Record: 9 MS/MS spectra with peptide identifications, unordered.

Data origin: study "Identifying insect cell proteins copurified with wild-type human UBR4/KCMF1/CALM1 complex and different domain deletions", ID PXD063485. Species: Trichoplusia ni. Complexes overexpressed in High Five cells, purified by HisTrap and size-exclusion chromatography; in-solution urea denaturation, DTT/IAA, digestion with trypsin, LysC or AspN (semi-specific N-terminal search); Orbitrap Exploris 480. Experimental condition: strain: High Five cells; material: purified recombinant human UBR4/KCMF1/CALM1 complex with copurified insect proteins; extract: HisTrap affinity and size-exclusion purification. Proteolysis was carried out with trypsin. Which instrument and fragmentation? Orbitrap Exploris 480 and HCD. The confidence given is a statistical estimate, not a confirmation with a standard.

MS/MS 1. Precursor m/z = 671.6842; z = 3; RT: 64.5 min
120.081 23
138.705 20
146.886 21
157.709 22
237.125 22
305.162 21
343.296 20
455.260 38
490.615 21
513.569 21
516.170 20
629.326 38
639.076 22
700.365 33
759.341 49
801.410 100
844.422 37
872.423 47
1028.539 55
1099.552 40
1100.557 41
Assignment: ARAGSSDNLLGGITASSPGGPK
Estimated probability: 0.90
Modifications: none
Observed mass: 2012.031 Da
Labelled peaks:
- y_9, 801.410
- y_12, 1028.539
- b_8, 759.341
- b_9, 872.423
- b_12 iso1, 1100.557
- b_12, 1099.552
- y_7, 629.326
- y_5, 455.260
- y_8, 700.365

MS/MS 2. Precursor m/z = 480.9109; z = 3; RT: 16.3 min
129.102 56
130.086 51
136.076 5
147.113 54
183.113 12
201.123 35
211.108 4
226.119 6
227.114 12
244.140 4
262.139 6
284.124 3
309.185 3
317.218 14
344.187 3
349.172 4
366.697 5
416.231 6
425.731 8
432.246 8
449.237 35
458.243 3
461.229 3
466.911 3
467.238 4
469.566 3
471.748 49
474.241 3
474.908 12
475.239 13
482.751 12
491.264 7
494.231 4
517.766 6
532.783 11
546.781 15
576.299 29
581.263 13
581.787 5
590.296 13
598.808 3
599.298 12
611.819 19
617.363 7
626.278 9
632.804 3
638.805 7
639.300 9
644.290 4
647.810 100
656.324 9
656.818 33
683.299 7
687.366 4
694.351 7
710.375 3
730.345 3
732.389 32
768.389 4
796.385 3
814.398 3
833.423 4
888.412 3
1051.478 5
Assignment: SRYSSIRNQSDK
Estimated probability: 0.99
Modifications: none
Observed mass: 1439.711 Da
Labelled peaks:
- b_11^2, 647.810
- y_1-H2O, 129.102
- y_1, 147.113
- y_1-NH3, 130.086
- internal SI, 201.123
- b_9^2, 546.781
- b_10^2, 590.296
- precursor-NH3^3, 475.239
- b_5, 581.263
- precursor-H2O^3, 474.908
- y_10^2, 599.298
- internal SI-H2O, 183.113
- b_2-NH3, 227.114
- b_8^2, 482.751
- b_11-NH3^2, 639.300
- b_7^2, 425.731
- b_11-H2O^2, 638.805
- b_6, 694.351
- y_2, 262.139
- y_9^2, 517.766
- b_10-NH3^2, 581.787
- Y immonium, 136.076
- b_7-NH3, 833.423
- b_2, 244.140
- b_4, 494.231
- y_3, 349.172
- y_6-NH3, 730.345

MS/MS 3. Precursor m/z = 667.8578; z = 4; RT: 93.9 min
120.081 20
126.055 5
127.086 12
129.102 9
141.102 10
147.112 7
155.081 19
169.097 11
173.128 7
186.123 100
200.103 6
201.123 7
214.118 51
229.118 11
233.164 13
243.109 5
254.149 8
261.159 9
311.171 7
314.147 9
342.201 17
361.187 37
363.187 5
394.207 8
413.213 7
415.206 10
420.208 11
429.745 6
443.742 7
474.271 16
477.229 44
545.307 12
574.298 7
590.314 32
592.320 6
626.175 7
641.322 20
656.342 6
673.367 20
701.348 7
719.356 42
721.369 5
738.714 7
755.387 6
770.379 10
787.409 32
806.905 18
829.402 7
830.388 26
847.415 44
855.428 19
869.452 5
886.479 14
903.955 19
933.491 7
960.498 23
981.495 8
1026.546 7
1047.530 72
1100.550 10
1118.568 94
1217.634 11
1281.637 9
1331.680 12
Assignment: LDLLPGVGPPPPPHPPNFAYGGPPHK
Estimated probability: 0.90
Modifications: none
Observed mass: 2667.402 Da
Labelled peaks:
- F immonium, 120.081
- y_12^2, 641.322
- y_16^2, 855.428
- y_17^2, 903.955
- y_15^2, 806.905
- b_3, 342.201
- b_2, 229.118
- y_12, 1281.637
- y_1-H2O, 129.102
- a_2, 201.123
- y_1, 147.112
- y_22^3, 738.714
- y_7, 755.387
- y_6, 592.320
- y_10^3, 363.187

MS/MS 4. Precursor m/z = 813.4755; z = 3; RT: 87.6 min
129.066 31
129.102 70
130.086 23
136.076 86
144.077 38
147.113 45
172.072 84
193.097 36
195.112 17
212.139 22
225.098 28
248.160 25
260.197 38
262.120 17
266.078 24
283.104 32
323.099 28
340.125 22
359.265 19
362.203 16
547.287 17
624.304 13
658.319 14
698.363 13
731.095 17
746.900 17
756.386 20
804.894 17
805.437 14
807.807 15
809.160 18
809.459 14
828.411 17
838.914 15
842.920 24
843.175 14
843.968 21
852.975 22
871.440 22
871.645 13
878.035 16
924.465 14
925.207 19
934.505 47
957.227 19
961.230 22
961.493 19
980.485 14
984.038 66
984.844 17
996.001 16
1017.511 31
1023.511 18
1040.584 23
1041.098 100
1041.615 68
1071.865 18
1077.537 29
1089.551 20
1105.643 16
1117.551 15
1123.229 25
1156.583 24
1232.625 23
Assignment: KTQPTQPINRAPTLASYVIVLK
Estimated probability: 0.90
Modifications: none
Observed mass: 2437.405 Da
Labelled peaks:
- y_19^2, 1041.098
- Y immonium, 136.076
- y_1-H2O, 129.102
- b_18^2, 984.038
- b_17^2, 934.505
- y_1, 147.113
- y_2, 260.197
- b_19^2, 1040.584
- y_1-NH3, 130.086
- b_16^2, 852.975
- b_2-H2O, 212.139
- b_16-H2O^2, 843.968
- y_3, 359.265
- y_16^2, 878.035
- precursor-NH3^3, 807.807
- b_15^2, 809.459

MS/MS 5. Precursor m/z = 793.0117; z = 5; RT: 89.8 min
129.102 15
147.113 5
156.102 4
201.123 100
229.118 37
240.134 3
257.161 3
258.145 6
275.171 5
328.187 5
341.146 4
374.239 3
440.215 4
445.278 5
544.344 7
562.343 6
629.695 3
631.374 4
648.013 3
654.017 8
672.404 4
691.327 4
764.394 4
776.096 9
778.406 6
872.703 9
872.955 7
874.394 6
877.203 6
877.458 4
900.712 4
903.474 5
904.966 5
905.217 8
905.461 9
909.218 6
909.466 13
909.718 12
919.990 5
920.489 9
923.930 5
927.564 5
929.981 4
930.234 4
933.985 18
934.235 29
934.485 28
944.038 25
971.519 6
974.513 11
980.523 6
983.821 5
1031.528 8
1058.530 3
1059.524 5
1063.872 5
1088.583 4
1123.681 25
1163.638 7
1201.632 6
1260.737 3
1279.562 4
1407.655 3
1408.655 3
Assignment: DIVEQNGIHENEEKPENVPDISTLHPVAAIQVAVQK
Estimated probability: 0.90
Modifications: none
Observed mass: 3960.022 Da
Labelled peaks:
- a_2, 201.123
- b_2, 229.118
- y_18^2, 944.038
- y_11, 1123.681
- y_1-H2O, 129.102
- y_22^3, 776.096
- y_28^3, 1031.528
- y_22^2, 1163.638
- y_5, 544.344
- y_11^2, 562.343
- y_2-NH3, 258.145
- y_9, 927.564
- b_3, 328.187
- y_4, 445.278
- y_1, 147.113
- y_2, 275.171
- b_29^3, 1059.524
- internal PENV, 440.215
- y_6, 672.404
- internal PEN, 341.146
- y_3, 374.239
- y_2-H2O, 257.161
- y_12, 1260.737
- y_18^3, 629.695

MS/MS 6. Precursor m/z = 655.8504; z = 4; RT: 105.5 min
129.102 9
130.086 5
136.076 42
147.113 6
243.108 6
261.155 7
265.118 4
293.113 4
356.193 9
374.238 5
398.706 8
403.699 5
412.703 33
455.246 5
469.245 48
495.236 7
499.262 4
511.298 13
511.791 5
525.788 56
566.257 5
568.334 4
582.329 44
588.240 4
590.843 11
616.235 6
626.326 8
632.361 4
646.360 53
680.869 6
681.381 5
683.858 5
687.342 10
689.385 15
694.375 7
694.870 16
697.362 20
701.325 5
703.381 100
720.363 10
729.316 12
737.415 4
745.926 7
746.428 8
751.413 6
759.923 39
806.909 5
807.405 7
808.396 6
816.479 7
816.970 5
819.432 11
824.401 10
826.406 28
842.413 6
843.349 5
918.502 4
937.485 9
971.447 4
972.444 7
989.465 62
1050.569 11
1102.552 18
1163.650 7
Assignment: QRVDSTHLLLQNLLYEADHLNK
Estimated probability: 0.98
Modifications: none
Observed mass: 2619.372 Da
Labelled peaks:
- b_12^2, 703.381
- y_8, 989.465
- b_9^2, 525.788
- b_11^2, 646.360
- b_8^2, 469.245
- b_10^2, 582.329
- Y immonium, 136.076
- b_13^2, 759.923
- b_7^2, 412.703
- y_7, 826.406
- y_6, 697.362
- y_9, 1102.552
- b_12-NH3^2, 694.870
- y_4, 511.298
- b_9, 1050.569
- y_12-H2O^2, 720.363
- b_7, 824.401
- b_6, 687.342
- y_1-H2O, 129.102
- b_8, 937.485
- internal LQN, 356.193
- y_5, 626.326
- y_2, 261.155
- b_10, 1163.650
- y_8-NH3, 972.444
- y_8^2, 495.236
- b_12-H2O^2, 694.375
- b_13-NH3^2, 751.413
- y_7-H2O, 808.396
- y_1, 147.113
- internal QN, 243.108
- b_7-H2O^2, 403.699
- y_1-NH3, 130.086
- y_3, 374.238
- internal YE, 293.113
- b_4, 499.262
- internal YE-CO, 265.118

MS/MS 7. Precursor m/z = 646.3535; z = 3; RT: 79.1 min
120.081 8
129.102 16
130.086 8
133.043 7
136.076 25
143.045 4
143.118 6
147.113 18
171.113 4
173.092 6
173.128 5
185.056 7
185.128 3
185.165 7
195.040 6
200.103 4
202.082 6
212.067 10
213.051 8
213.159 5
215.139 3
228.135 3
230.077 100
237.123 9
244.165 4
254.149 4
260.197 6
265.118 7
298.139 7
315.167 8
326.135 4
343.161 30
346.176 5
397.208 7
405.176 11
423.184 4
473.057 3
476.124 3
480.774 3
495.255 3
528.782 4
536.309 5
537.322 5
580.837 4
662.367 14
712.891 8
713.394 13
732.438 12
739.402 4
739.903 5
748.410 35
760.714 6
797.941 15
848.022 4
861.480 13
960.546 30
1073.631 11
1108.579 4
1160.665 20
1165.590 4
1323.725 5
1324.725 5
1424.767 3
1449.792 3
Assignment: DNLVATYSIVETRGSALK
Estimated probability: 0.90
Modifications: none
Observed mass: 1936.039 Da
Labelled peaks:
- b_2, 230.077
- y_14^2, 748.410
- b_3, 343.161
- y_9, 960.546
- Y immonium, 136.076
- y_11, 1160.665
- y_1, 147.113
- y_1-H2O, 129.102
- y_15^2, 797.941
- y_12^2, 662.367
- y_13^2 iso1, 713.394
- y_8, 861.480
- y_7, 732.438
- y_10, 1073.631
- b_2-H2O, 212.067
- internal TY-CO, 237.123
- b_2-NH3, 213.051
- y_13^2, 712.891
- y_1-NH3, 130.086
- a_3, 315.167
- internal TY, 265.118
- internal LV-CO, 185.165
- y_2, 260.197
- internal AT, 173.092
- a_2, 202.082
- internal VA-CO, 143.118
- y_12 iso1, 1324.725
- y_14-H2O^2 iso1, 739.903
- y_10^2, 537.322
- y_12, 1323.725
- internal LV, 213.159
- b_3-NH3, 326.135
- internal VA, 171.113
- y_11^2, 580.837
- y_14-H2O^2, 739.402
- internal ATYS, 423.184
- b_5-H2O, 495.255
- y_13, 1424.767
- internal NL, 228.135
- y_9^2, 480.774
- internal AL, 185.128

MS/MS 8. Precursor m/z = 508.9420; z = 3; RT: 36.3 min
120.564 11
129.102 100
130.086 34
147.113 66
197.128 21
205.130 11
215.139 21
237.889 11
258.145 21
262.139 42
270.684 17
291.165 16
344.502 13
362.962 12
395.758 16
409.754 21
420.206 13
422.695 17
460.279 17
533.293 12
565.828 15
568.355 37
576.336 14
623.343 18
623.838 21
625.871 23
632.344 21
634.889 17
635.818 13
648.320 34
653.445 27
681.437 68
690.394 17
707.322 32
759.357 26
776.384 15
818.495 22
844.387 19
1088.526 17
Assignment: ALRNIIHTQTDDK
Estimated probability: 0.99
Modifications: none
Observed mass: 1523.804 Da
Labelled peaks:
- y_1-H2O, 129.102
- b_6, 681.437
- y_1, 147.113
- y_2, 262.139
- b_5, 568.355
- y_1-NH3, 130.086
- y_6, 707.322
- a_6, 653.445
- b_7, 818.495
- b_11^2, 632.344
- b_7^2, 409.754
- b_11-NH3^2, 623.838
- y_7, 844.387
- b_11-H2O^2, 623.343
- y_7^2, 422.695
- b_8^2, 460.279
- b_10-H2O^2, 565.828

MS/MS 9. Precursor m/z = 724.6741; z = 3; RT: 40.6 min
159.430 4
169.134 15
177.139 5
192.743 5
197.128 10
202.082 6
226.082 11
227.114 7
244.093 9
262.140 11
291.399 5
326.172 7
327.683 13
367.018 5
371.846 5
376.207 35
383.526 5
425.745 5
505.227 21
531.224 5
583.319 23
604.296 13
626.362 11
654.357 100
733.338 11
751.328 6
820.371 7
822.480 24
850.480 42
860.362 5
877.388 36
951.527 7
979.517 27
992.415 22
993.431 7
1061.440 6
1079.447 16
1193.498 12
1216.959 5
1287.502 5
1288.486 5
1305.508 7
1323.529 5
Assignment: SRPIEAPVENSDGSEVNEDK
Estimated probability: 0.99
Modifications: none
Observed mass: 2171.000 Da
Labelled peaks:
- b_6, 654.357
- b_8, 850.480
- y_8, 877.388
- b_7^2, 376.207
- b_9, 979.517
- a_8, 822.480
- b_5, 583.319
- y_9, 992.415
- y_4, 505.227
- y_10, 1079.447
- internal PV-CO, 169.134
- b_6^2, 327.683
- y_5, 604.296
- y_11, 1193.498
- y_6, 733.338
- a_6, 626.362
- internal EN-H2O, 226.082
- y_2, 262.140
- internal PV, 197.128
- internal EN, 244.093
- a_9, 951.527
- b_2-NH3, 227.114
- y_12-NH3, 1305.508
- internal PVE, 326.172
- y_7, 820.371
- y_14-NH3^2, 751.328
- internal NS, 202.082
- y_10-H2O, 1061.440
- y_8-NH3, 860.362
- b_8^2, 425.745
- y_10-H2O^2, 531.224